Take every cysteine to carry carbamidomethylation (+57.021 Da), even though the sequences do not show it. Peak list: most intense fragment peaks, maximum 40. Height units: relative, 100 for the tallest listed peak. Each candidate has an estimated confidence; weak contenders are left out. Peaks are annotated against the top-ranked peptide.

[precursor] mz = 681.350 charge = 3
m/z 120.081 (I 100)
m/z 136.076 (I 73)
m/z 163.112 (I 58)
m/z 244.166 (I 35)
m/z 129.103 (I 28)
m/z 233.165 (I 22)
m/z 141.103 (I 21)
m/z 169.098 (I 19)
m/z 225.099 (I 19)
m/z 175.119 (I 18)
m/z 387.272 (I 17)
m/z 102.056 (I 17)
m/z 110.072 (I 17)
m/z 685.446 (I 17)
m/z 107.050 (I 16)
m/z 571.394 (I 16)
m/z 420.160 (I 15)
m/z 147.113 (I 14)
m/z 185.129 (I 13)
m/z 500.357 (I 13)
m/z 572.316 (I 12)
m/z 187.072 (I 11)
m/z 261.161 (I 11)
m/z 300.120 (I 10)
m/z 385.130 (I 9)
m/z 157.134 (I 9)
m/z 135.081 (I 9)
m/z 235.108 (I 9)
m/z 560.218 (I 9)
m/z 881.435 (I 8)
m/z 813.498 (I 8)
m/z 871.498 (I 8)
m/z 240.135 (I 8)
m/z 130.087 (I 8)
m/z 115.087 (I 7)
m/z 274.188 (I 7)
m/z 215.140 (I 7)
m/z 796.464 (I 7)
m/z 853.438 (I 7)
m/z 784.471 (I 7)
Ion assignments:
  175.119 y1
  274.188 y2
  387.272 y3
  500.357 y4
  571.394 y5
  813.498 y7
  261.161 b2
  796.464 y7-NH3
  233.165 a2
  157.134 int(AL-CO)
  185.129 int(AL)
  187.072 int(GE)
  102.056 imm E
  120.081 imm F
  136.076 imm Y
Rank 1: LFEEVGEYDFQNALIVR - secure
Molecular formula: C94H140N22O29; Calculated mass: 2041.0157 Da; Backbone bonds with an ion: 7 of 16; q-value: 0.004; Protein match: Albumin (ALB, P35747); Species: Equus caballus; Neutral mass: 2041.028 Da

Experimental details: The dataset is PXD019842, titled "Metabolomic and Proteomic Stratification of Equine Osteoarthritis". This sample is of Equus caballus origin. Sample details: material: synovial fluid; extract: native (no depletion). The proteins were cleaved with trypsin. Tandem mass spectra were obtained on Q Exactive.